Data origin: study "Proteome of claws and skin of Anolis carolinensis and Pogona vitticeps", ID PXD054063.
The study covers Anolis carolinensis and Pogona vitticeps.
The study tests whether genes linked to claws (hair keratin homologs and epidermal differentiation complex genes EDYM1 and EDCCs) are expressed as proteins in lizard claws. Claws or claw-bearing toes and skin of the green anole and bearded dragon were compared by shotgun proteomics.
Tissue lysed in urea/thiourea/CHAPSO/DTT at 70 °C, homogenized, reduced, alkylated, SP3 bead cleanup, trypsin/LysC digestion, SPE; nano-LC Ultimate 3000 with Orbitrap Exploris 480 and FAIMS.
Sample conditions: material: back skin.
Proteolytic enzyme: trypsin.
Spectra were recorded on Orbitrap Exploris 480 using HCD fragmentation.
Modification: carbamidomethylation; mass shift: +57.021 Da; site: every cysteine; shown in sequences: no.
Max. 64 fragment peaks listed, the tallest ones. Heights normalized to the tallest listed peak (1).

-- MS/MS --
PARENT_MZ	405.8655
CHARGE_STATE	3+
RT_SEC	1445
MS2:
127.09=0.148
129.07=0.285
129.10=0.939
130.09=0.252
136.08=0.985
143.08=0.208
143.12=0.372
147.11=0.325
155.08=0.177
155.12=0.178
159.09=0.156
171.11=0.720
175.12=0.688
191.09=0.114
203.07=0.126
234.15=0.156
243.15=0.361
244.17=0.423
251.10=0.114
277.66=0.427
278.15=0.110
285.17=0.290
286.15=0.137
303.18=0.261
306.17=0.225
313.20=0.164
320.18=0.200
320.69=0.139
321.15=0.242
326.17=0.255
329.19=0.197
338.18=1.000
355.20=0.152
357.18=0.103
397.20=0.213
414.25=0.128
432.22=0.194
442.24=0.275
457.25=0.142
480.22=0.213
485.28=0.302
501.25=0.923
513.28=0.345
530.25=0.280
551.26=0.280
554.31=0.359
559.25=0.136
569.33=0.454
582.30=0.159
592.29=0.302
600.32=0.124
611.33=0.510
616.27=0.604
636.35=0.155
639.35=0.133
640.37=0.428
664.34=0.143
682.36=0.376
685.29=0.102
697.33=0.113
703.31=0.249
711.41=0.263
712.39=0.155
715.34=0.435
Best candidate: GVREASDYYR - 99%
PTMs: none; Calculated monoisotopic mass: 1214.5680 Da; Mass error: +5.5 ppm; Matched intensity: 42%; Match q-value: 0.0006; Organism: Pogona vitticeps; Neutral mass: 1214.575 Da; Order not shown by the fragments: G1-V2
Peak identities: 338.18 y2, 136.08 immonium Y, 129.10 a2, 501.25 y3, 175.12 y1, 616.27 y4, 715.34 b7, 513.28 b5, 485.28 a5, 530.25 y8^2, 442.24 b4, 703.31 y5, 321.15 y2-NH3, 313.20 b3, 582.30 b6-H2O, 414.25 a4, 600.32 b6, 697.33 b7-H2O, 685.29 y5-H2O